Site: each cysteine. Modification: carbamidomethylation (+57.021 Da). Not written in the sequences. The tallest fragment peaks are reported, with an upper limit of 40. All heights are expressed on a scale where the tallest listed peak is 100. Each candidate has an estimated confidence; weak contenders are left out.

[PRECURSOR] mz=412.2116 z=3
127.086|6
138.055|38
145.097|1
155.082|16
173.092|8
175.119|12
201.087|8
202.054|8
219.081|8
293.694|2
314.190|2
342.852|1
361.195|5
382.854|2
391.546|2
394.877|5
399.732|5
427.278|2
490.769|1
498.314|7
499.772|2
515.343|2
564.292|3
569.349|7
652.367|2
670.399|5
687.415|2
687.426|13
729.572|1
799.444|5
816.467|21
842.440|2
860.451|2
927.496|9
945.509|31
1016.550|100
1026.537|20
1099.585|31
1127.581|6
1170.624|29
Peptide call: AM(ox)AEETAALRR [very strong]
Modifications: oxidation on M2 | Monoisotopic mass: 1233.6136 Da | Cleavages seen: 7 of 10 | Residues the ladder does not order: A1-M2, A8-R10
Fragment ions: {"145.097": "internal TA-CO", "155.082": "b2-CH4SO", "173.092": "internal TA", "175.119": "y1", "201.087": "internal AE", "219.081": "b2", "293.694": "y5²⁺", "314.190": "y2-NH3", "399.732": "y7-H2O²⁺", "427.278": "y3-NH3", "498.314": "y4-NH3", "499.772": "y9-H2O²⁺", "515.343": "y4", "569.349": "y5-NH3", "670.399": "y6-NH3", "687.426": "y6", "799.444": "y7-NH3", "816.467": "y7", "927.496": "y8-H2O", "945.509": "y8", "1016.550": "y9", "1099.585": "y10-CH4SO"}

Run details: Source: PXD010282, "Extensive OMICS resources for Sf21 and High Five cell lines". Species listed for the study: Spodoptera frugiperda and Trichoplusia ni. Conditions of this sample: strain: High Five; material: cells; extract: tryptic peptides, high pH reversed-phase prefractionated; method: MaxQuant Andromeda peak list, HCD FTMS. Proteolytic enzyme: trypsin. Where isotope peaks gave a fragment's charge, it was converted to its singly charged m/z.